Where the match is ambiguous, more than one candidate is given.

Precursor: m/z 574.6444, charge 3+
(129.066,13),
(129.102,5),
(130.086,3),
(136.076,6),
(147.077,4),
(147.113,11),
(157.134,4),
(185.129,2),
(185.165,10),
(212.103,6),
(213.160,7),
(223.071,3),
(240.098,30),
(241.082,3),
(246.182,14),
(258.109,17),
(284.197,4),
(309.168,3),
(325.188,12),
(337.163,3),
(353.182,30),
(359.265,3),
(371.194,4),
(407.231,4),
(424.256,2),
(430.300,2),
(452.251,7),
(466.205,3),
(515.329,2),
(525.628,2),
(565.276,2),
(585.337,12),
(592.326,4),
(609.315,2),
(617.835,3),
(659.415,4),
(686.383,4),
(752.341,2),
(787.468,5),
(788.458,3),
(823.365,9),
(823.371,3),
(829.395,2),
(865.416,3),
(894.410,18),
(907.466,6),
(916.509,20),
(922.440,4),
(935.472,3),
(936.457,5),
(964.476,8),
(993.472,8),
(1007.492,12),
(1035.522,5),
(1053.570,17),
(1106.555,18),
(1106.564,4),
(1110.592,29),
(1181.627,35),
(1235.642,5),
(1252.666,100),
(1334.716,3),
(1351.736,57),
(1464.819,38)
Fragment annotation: 1252.67 (y12), 1351.74 (y13), 1464.82 (y14), 1181.63 (y11), 353.18 (b3-18), 240.10 (b2-18), 1110.59 (y10), 916.51 (y8), 1053.57 (y9), 258.11 (b2), 246.18 (y2), 129.07 (int AG), 147.11 (y1), 185.17 (int LV-28), 213.16 (int LV), 452.25 (b4-18), 787.47 (y7), 129.10 (y1-18), 1235.64 (y12-17), 157.13 (int AI-28), 659.42 (y6), 284.20 (int LVA), 371.19 (b3), 130.09 (y1-17), 1334.72 (y13-17), 241.08 (b2-17), 337.16 (int AAGH), 617.84 (y12-18^2+), 359.27 (y3), 185.13 (int AI), 430.30 (y4)
Call: EQLVAAGHEQTQAIVK
Probability: 99%
Elemental formula: C74H124N22O25; Calculated monoisotopic mass: 1720.9108 Da; Protein match: Spectrin alpha chain isoform X1 (LOC113494614, A0A7E5VKL6); Protein positions: 2013-2028; Species: Trichoplusia ni; Measured neutral mass: 1720.911 Da; Residues whose order the peaks leave open: E1-Q2, T11-Q12

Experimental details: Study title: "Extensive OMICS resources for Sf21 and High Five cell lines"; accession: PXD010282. Species in the dataset: Spodoptera frugiperda and Trichoplusia ni. Cleavage enzyme: trypsin. The software merged each recognised isotope cluster into one peak at charge 1.